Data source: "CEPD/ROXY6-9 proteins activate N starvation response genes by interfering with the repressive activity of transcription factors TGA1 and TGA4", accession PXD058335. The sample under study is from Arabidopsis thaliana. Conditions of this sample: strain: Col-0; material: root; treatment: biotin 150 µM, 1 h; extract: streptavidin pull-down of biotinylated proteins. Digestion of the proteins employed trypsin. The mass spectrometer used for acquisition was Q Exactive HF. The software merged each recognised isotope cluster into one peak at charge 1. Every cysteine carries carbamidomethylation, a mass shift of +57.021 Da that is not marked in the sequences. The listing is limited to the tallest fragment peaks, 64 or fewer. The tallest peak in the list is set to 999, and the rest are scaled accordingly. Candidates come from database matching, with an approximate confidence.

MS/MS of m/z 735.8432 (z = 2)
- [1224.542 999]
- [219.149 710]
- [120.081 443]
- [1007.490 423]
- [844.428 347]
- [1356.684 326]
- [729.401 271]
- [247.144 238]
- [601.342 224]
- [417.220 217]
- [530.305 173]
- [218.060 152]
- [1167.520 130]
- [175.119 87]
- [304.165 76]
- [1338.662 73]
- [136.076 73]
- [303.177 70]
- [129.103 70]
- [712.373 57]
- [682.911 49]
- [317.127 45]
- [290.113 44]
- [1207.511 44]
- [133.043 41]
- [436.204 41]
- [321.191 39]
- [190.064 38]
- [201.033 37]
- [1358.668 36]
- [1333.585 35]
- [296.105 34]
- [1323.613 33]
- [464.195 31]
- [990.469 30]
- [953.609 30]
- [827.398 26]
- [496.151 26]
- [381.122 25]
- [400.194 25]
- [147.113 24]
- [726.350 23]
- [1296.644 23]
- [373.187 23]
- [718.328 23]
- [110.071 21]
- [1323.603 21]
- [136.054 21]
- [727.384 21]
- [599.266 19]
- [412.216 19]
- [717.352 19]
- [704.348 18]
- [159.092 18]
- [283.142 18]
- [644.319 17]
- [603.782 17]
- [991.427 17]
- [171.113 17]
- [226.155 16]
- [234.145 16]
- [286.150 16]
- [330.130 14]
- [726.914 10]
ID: FVGCYDQALNQR - almost certain, 99%
Mods: only the fixed ones
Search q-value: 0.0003
Observed mass: 1469.672 Da
Order not fixed by the main ion series: none
What each peak is: 1224.54 = y10 | 219.15 = a2 | 120.08 = Imm-F | 1007.49 = y8 | 844.43 = y7 | 729.40 = y6 | 247.14 = b2 | 601.34 = y5 | 417.22 = y3 | 530.31 = y4 | 218.06 = GC internal | 1167.52 = y9 | 175.12 = y1 | 304.17 = b3 | 136.08 = Imm-Y | 303.18 = y2 | 712.37 = y6-17 | 317.13 = VGC internal | 1207.51 = y10-17 | 133.04 = Imm-C(cam) | 436.20 = a4 | 190.06 = GC-28 internal | 1323.61 = y11 | 464.20 = b4 | 990.47 = y8-17 | 827.40 = y7-17 | 496.15 = GCYD internal | 381.12 = GCY internal | 400.19 = y3-17